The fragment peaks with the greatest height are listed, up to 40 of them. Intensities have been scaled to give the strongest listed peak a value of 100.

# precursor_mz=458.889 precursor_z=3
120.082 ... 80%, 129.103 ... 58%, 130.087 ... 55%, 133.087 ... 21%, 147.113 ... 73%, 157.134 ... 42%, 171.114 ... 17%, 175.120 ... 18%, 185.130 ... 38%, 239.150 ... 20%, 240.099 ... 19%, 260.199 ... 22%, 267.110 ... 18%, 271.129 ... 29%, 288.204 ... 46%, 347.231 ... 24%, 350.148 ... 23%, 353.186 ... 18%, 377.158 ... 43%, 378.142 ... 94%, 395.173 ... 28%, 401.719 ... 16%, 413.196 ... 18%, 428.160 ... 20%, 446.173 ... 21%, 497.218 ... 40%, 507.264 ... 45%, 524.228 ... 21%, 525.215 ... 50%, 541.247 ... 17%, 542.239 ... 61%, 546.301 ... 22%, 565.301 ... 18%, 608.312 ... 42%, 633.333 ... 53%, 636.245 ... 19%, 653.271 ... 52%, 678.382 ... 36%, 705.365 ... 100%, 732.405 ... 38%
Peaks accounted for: [(147.113, "y1+"), (260.199, "y2+"), (347.231, "y3+"), (507.264, "y4+"), (608.312, "y5+"), (705.365, "y6+"), (353.186, "y6++"), (395.173, "b3+"), (542.239, "b4+"), (129.103, "y1-H2O+"), (130.087, "y1-NH3+"), (240.099, "b2-H2O+"), (377.158, "b3-H2O+"), (378.142, "b3-NH3+"), (524.228, "b4-H2O+"), (525.215, "b4-NH3+"), (653.271, "b5-NH3+"), (267.110, "int(EH)"), (413.196, "int(HFQ)"), (446.173, "int(PTC(+57.02)S)"), (120.082, "immonium F")]
Ranked matches:
- QEHFQPTC(+57.02)SIK, high, 99%
Modified residues: carbamidomethylation on C8; Elemental formula: C59H91N17O19S; Calculated mass: 1373.6398 Da; Share of listed intensity explained: 64%; Bond coverage: 8 of 10; Measured neutral mass: 1373.645 Da

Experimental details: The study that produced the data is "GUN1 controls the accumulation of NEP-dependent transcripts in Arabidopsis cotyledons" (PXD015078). The sample was obtained from Arabidopsis thaliana. Conditions of this sample: strain: Col-0; genotype: wild type; material: seedlings (cotyledons); treatment: lincomycin; time: 6 days after sowing; extract: soluble protein fraction. The proteins had been digested by trypsin. Recorded on Q Exactive.